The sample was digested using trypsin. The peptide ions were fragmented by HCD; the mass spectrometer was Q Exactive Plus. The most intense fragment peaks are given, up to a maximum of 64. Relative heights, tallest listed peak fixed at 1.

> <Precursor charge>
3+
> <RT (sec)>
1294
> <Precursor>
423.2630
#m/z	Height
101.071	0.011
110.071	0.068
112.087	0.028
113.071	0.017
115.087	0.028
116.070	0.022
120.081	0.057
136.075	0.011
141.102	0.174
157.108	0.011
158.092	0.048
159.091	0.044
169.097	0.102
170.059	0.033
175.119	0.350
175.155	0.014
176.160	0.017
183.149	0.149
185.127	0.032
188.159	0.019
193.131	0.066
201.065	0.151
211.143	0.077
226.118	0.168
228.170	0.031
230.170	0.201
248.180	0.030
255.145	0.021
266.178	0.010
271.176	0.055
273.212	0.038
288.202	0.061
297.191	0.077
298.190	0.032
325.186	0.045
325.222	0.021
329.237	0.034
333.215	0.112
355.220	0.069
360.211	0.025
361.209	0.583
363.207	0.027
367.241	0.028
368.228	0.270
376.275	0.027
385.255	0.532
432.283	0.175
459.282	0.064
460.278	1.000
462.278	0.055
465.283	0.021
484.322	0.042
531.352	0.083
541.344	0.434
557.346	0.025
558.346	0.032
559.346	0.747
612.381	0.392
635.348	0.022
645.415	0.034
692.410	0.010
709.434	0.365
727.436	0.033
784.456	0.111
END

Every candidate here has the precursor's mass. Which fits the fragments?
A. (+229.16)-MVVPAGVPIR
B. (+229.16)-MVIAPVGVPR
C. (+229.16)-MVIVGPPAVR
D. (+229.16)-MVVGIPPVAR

A, which is (+229.16)-MVVPAGVPIR. Compare the matched b and y ions: 15 for A, 3 for B, 3 for C and 6 for D.

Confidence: confident
What each peak is: 112.087: imm. R-NH3; 141.102: internal PA-CO; 157.108: y(1)-H2O; 158.092: y(1)-NH3; 169.097: internal PA; 175.119: y(1); 183.149: internal PI-CO; 193.131: y(3)(2+); 211.143: internal PI; 226.118: internal PAG; 230.170: tag ion; 271.176: y(5)(2+); 288.202: y(2); 325.186: internal VPAG; 333.215: a(1); 355.220: y(7)(2+); 361.209: b(1); 367.241: y(3)-H2O; 368.228: y(3)-NH3; 385.255: y(3); 432.283: a(2); 460.278: b(2); 484.322: y(4); 531.352: a(3); 541.344: y(5); 559.346: b(3); 612.381: y(6); 692.410: y(7)-NH3; 709.434: y(7); 727.436: b(5); 784.456: b(6)